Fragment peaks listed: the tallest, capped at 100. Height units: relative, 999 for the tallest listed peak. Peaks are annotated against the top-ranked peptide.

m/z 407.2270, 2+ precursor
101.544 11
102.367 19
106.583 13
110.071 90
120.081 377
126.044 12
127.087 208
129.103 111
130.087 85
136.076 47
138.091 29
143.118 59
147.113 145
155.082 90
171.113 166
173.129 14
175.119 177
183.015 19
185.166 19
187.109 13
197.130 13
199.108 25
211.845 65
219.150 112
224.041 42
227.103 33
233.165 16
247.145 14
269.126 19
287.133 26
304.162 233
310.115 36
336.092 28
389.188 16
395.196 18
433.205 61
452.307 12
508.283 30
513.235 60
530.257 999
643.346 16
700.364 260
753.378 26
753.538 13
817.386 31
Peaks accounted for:
ion	m/z
y1 +R	175.119
y2 +E	304.162
y3 +E	433.205
y4 +P	530.257
y5 +I	643.346
y6 +G	700.364
b2 +IG	171.113
y2-NH3	287.133
y4-NH3	513.235
a2	143.118
internal PE-CO	199.108
internal PE	227.103
Best hit: IGIPEER
Confidence: 0.99
Other candidates: none found
PTMs: none; Formula: C35H60N10O12; Calculated mass: 812.4392 Da; Mass error: +0.3 ppm; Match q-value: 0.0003; Source protein: Alanine--tRNA ligase (alaS, O34526); Protein positions: 144-150; Taxon: Bacillus subtilis; Precursor neutral mass: 812.439 Da; Stretches of unproven order: none

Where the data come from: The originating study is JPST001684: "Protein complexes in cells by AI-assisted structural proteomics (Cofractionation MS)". organism=Bacillus subtilis subsp. subtilis str. 168. The sample: strain: 168. Digestion of the proteins employed trypsin. Source instrument: Q Exactive.